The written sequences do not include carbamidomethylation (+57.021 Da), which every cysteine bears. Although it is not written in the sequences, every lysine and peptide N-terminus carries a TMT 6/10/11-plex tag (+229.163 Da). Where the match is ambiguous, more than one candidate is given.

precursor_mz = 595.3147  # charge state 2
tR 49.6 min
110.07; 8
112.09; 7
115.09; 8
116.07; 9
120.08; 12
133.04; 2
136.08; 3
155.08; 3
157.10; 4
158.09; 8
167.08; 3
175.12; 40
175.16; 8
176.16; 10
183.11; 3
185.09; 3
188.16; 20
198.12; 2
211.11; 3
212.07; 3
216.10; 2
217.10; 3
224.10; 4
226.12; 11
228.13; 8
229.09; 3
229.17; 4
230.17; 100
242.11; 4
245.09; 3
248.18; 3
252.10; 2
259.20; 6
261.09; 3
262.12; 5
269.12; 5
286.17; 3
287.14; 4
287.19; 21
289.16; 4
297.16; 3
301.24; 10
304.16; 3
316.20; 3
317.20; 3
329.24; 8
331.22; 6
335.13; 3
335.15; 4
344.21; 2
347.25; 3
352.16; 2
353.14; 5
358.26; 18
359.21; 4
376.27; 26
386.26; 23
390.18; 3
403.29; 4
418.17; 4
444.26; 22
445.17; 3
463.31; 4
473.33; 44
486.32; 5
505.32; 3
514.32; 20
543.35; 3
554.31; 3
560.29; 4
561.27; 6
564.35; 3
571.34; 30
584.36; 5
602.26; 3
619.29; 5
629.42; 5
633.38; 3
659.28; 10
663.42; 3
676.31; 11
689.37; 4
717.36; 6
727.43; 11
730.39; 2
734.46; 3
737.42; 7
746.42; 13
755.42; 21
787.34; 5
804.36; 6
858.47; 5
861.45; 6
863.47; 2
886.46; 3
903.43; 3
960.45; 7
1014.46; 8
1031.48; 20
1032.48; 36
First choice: GVQGPSMER, probability 0.99
Modified residues: only the fixed ones
Formula: C46[13C]4H85N14[15N]O16S
Calculated monoisotopic mass: 1188.6124 Da
Mass error: +2.1 ppm
Share of listed intensity explained: 46%
Backbone bonds with an ion: 7 of 8
Precursor neutral mass: 1188.615 Da
Order not shown by the fragments: P5-S6
Annotation: {"112.09": "Imm-R-NH3", "158.09": "y1-NH3", "175.12": "y1", "224.10": "GPS-H2O internal", "230.17": "tag ion", "242.11": "GPS internal", "259.20": "a1", "287.14": "y2-NH3", "287.19": "b1", "304.16": "y2", "358.26": "a2", "386.26": "b2", "418.17": "y3-NH3", "445.17": "PSME internal", "486.32": "a3", "514.32": "b3", "543.35": "a4", "554.31": "b4-NH3", "571.34": "b4", "602.26": "y5-NH3", "619.29": "y5", "659.28": "y6-NH3", "676.31": "y6", "727.43": "a6", "737.42": "b6-H2O", "755.42": "b6", "787.34": "y7-NH3", "804.36": "y7", "858.47": "a7", "886.46": "b7", "903.43": "y8"}

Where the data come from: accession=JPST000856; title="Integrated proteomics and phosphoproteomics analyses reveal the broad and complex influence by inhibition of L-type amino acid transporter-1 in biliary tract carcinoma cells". Species sampled: Homo sapiens. Recorded for this sample: strain: KKU-213; material: biliary tract cancer cells; extract: whole proteome. Digestion protease: trypsin. Measured on Q Exactive.